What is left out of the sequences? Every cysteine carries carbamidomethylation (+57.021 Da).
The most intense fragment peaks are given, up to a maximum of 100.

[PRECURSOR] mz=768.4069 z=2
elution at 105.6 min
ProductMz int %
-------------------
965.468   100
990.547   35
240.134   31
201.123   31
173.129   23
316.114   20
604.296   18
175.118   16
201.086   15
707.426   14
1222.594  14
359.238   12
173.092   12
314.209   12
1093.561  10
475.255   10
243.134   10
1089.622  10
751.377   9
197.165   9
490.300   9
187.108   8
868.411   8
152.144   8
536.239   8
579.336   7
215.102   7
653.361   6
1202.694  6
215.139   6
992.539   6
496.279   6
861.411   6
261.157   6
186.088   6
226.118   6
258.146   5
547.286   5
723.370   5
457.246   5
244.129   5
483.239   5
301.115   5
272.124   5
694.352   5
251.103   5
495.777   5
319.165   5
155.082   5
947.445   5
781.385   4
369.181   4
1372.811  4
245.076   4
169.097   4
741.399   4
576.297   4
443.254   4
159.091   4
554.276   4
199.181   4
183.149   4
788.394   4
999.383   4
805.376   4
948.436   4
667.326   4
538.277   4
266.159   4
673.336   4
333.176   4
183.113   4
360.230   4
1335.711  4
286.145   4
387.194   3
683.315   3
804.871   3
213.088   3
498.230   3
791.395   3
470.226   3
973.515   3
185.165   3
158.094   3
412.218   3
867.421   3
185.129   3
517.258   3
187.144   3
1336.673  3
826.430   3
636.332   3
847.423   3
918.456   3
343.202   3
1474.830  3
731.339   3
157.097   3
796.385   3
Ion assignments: 175.12: y(1) +R, 359.24: y(3) +LA, 694.35: y(6) +GYD, 781.39: y(7) +S, 868.41: y(8) +S, 965.47: y(9) +P, 483.24: y(9)²⁺, 1093.56: y(10) +K, 547.29: y(10)²⁺, 1222.59: y(11) +E, 1335.71: y(12) +I, 201.12: b(2) +SL, 314.21: b(3) +I, 443.25: b(4) +E, 158.09: y(1)-NH3, 457.25: y(4)-NH3, 947.45: y(9)-H2O, 948.44: y(9)-NH3, 538.28: y(10)-H2O²⁺, 183.11: b(2)-H2O, 173.13: a(2), 272.12: int PSS
Leading candidate: SLIEKPSSGYDLAR
Match probability: 0.99
Lower-ranked matches: -
Modified residues: none
Elemental formula: C67H110N18O23
Calculated monoisotopic mass: 1534.7991 Da
Mass error: +0.1 ppm
Backbone bonds with an ion: 9 of 13
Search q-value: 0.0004
Source protein: Transcriptional regulator, PadR-like family (Rmet_3673, Q1LH31)
Protein positions: 10-23
Taxon: Cupriavidus metallidurans
Measured neutral mass: 1534.799 Da
Order not fixed by the main ion series: S1-L2, G9-D11, L12-A13

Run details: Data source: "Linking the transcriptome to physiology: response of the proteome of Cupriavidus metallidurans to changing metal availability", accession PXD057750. Derived from Cupriavidus metallidurans CH34. Sample details: medium: Tris-buffered mineral salt medium with sodium gluconate. The sample was digested using trypsin. Acquisition: HCD on Orbitrap Exploris 480.